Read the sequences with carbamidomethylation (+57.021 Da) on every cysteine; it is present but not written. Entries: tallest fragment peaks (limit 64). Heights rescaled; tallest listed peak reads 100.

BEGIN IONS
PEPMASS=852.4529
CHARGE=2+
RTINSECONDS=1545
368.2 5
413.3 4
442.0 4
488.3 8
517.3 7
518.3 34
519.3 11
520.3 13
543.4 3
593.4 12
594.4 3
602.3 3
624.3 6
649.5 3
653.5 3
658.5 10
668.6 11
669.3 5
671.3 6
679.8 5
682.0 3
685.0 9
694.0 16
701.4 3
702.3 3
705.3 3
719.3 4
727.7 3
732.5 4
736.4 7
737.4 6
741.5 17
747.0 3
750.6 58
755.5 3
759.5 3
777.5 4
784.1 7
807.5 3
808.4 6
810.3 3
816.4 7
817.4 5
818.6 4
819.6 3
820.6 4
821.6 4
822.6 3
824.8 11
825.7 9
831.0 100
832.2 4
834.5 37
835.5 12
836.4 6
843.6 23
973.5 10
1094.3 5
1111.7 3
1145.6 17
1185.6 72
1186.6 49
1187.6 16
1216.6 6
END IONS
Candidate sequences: {"HGTGKKNLHGDGIALW": "very strong, 99%"}
Mods: none | Elemental formula: C76H118N24O21 | Calculated mass: 1702.8903 Da | Protein: Vesicular integral-membrane protein VIP36 (LMAN2, Q12907) | Observed mass: 1702.891 Da | Stretches of unproven order: H1-H9, G10-D11, G12-I13
Fragment ions: 973.5 b9 | 1145.6 b11 | 658.5 b13 2+ | 694.0 b14 2+ | 750.6 b15 2+ | 1185.6 b12-NH3 | 843.6 prec-H2O 2+ | 1186.6 b12-NH3 isotope

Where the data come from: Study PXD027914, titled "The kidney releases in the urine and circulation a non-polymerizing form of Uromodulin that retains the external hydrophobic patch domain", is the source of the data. The sample derives from Homo sapiens. Recorded for this sample: method: Orbitrap Fusion Lumos, chymotrypsin digest, CID. The peptides result from digestion with chymotrypsin. Ions fragmented via CID. MS2 resolution: low (0.5 m/z tolerance).